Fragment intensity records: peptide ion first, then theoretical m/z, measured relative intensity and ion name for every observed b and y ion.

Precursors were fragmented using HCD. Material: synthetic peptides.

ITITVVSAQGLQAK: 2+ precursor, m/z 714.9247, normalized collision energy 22
[147.113, 40] [y1]
[215.139, 140] [b2]
[218.150, 100] [y2]
[328.223, 10] [b3]
[346.208, 120] [y3]
[429.271, 140] [b4]
[459.293, 40] [y4]
[500.793, 10] [y10++]
[516.314, 180] [y5]
[528.339, 200] [b5]
[551.317, 20] [y11++]
[607.859, 130] [y12++]
[627.408, 100] [b6]
[644.373, 170] [y6]
[658.383, 20] [y13++]
[714.440, 40] [b7]
[715.410, 390] [y7]
[802.442, 660] [y8]
[901.510, 1000] [y9]
[913.535, 40] [b9]
[970.557, 40] [b10]
[1000.579, 230] [y10]
[1083.641, 30] [b11]
[1101.626, 320] [y11]
[1211.699, 30] [b12]
[1214.710, 100] [y12]
[1282.737, 20] [b13]
[1315.758, 20] [y13]

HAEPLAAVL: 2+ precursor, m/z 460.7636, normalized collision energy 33
[132.102, 200] [y1]
[209.103, 160] [b2]
[231.170, 170] [y2]
[274.645, 40] [b5++]
[310.164, 70] [b6++]
[338.146, 350] [b3]
[435.199, 90] [b4]
[548.283, 330] [b5]
[619.320, 890] [b6]
[690.357, 1000] [b7]
[789.425, 60] [b8]

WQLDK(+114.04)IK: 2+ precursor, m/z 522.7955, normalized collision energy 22
[147.113, 100] [y1]
[260.197, 40] [y2]
[315.145, 480] [b2]
[428.229, 50] [b3]
[429.756, 30] [y6++]
[502.335, 50] [y3]
[543.256, 20] [b4]
[617.362, 180] [y4]
[730.446, 1000] [y5]
[858.504, 140] [y6]
[898.478, 50] [b6]

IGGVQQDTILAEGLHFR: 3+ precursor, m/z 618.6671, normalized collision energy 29
[171.113, 160] [b2]
[175.119, 90] [y1]
[228.134, 320] [b3]
[230.127, 40] [y3++]
[315.180, 110] [y5++]
[322.187, 140] [y2]
[327.203, 130] [b4]
[379.701, 50] [y6++]
[415.219, 150] [y7++]
[455.261, 60] [b5]
[459.246, 230] [y3]
[471.761, 240] [y8++]
[528.303, 50] [y9++]
[572.330, 70] [y4]
[578.827, 100] [y10++]
[583.320, 30] [b6]
[629.352, 540] [y5]
[636.341, 200] [y11++]
[698.347, 50] [b7]
[700.370, 360] [y12++]
[758.394, 540] [y6]
[764.399, 480] [y13++]
[766.907, 20] [b15++]
[799.394, 200] [b8]
[813.934, 50] [y14++]
[829.432, 900] [y7]
[842.444, 240] [y15++]
[870.955, 1000] [y16++]
[912.479, 240] [b9]
[942.516, 690] [y8]
[1025.563, 50] [b10]
[1055.600, 120] [y9]
[1096.600, 10] [b11]
[1156.647, 110] [y10]
[1271.674, 180] [y11]
[1282.664, 20] [b13]
[1399.733, 70] [y12]

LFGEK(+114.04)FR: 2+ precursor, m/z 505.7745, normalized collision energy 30
[175.119, 100] [y1]
[261.160, 150] [b2]
[318.181, 40] [b3]
[322.187, 40] [y2]
[347.188, 20] [y4++]
[375.698, 30] [y5++]
[449.233, 140] [y6++]
[564.325, 80] [y3]
[693.368, 80] [y4]
[750.389, 1000] [y5]
[897.458, 240] [y6]

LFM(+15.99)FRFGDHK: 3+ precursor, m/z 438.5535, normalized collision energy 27
[147.113, 140] [y1]
[261.160, 100] [b2]
[284.172, 390] [y2]
[356.186, 10] [b5++]
[408.195, 30] [b3]
[453.733, 120] [y7++]
[515.744, 20] [b8++]
[527.250, 500] [y8++]
[555.264, 20] [b4]
[584.274, 20] [b9++]
[600.785, 1000] [y9++]
[603.289, 20] [y5]
[906.458, 20] [y7]
[1030.481, 20] [b8]

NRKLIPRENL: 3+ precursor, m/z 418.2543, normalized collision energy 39
[132.102, 70] [y1]
[256.669, 200] [b4++]
[271.151, 220] [b2]
[313.211, 30] [b5++]
[314.674, 10] [y5++]
[399.246, 660] [b3]
[439.788, 50] [b7++]
[504.309, 40] [b8++]
[512.330, 410] [b4]
[531.289, 60] [y4]
[561.331, 100] [b9++]
[625.414, 70] [b5]
[628.341, 1000] [y5]
[741.425, 40] [y6]

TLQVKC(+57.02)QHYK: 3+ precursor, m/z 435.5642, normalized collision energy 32
[147.113, 500] [y1]
[215.139, 472] [b2]
[310.176, 806] [y2]
[343.198, 56] [b3]
[432.213, 528] [y6++]
[447.235, 361] [y3]
[481.747, 639] [y7++]
[545.777, 361] [y8++]
[575.294, 139] [y4]
[602.319, 444] [y9++]
[735.324, 1000] [y5]
[863.419, 861] [y6]
[962.488, 250] [y7]

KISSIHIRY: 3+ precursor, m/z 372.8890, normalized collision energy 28
[182.081, 20] [y1]
[242.186, 10] [b2]
[294.666, 500] [y4++]
[333.700, 20] [b6++]
[338.182, 150] [y2]
[351.208, 130] [y5++]
[394.724, 210] [y6++]
[416.250, 40] [b4]
[438.240, 1000] [y7++]
[451.266, 600] [y3]
[494.782, 660] [y8++]
[529.334, 40] [b5]
[588.325, 600] [y4]
[701.409, 90] [y5]
[788.441, 180] [y6]
[875.473, 230] [y7]